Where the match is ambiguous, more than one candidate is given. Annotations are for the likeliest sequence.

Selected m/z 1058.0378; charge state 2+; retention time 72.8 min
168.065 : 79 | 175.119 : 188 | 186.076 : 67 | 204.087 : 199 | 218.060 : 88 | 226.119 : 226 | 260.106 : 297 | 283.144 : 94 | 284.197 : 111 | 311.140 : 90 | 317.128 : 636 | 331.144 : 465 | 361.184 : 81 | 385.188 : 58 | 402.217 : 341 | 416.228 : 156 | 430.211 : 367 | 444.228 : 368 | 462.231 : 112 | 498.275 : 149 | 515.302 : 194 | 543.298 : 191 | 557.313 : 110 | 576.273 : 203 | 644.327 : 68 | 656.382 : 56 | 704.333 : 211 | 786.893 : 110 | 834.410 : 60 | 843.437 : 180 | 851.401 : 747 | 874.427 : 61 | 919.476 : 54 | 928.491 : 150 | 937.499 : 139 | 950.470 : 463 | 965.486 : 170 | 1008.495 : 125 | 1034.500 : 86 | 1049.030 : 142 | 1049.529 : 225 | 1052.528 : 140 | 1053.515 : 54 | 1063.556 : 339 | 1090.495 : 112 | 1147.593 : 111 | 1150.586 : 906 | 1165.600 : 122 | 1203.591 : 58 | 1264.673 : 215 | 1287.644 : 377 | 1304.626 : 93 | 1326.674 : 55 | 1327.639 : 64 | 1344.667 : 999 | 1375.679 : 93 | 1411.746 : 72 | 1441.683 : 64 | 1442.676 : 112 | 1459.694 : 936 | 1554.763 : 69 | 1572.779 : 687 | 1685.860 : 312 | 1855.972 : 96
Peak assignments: {"y12": 1344.667, "y13": 1459.694, "y10": 1150.586, "y7": 851.401, "y14": 1572.779, "b3": 317.128, "internal C[Carbamidomethyl]GL": 331.144, "y8": 950.470, "y11": 1287.644, "internal C[Carbamidomethyl]GLL": 444.228, "b4": 430.211, "a4": 402.217, "y9": 1063.556, "y15": 1685.860, "b2": 260.106, "parent-NH3++": 1049.529, "b12": 1264.673, "y6": 704.333, "y5": 576.273, "a5": 515.302, "b5": 543.298, "y1": 175.119, "y15++": 843.437, "b9": 965.486, "y17++": 928.491, "parent-H2O++": 1049.030, "b10": 1052.528, "a9": 937.499, "y18++": 1008.495, "b11": 1165.600, "y4": 462.231, "y13-NH3": 1442.676, "b11-H2O": 1147.593, "internal GLL": 284.197, "y14++": 786.893, "y17": 1855.972, "internal C[Carbamidomethyl]G": 218.060, "b10-H2O": 1034.500, "y3": 361.184, "b13": 1411.746, "y14-H2O": 1554.763, "y11++": 644.327, "y13-H2O": 1441.683, "y12-NH3": 1327.639, "b6": 656.382, "y17-H2O++": 919.476}
First choice: VC[Carbamidomethyl]GLLLDGHSLVFQNTGER 99%
Modified residues: carbamidomethylation on C2
Chemical formula: C91H147N27O29S
Monoisotopic mass: 2114.0579 Da
Source protein: Reelin (DPMN_131701, A0A9D4FR46)
Protein's organism: Dreissena polymorpha
Probable second peptide in the scan: FYVNSEATLTDTELDGSPR (2+), giving b2 311.140, y4 416.228, y8 874.427, y10 1090.495, y11 1203.591, y12 1304.626, y13 1375.679

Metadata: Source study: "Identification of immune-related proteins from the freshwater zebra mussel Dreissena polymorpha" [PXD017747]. The sample analysed here came from Dreissena polymorpha. The proteins underwent trypsin digestion. Recorded on Q Exactive HF.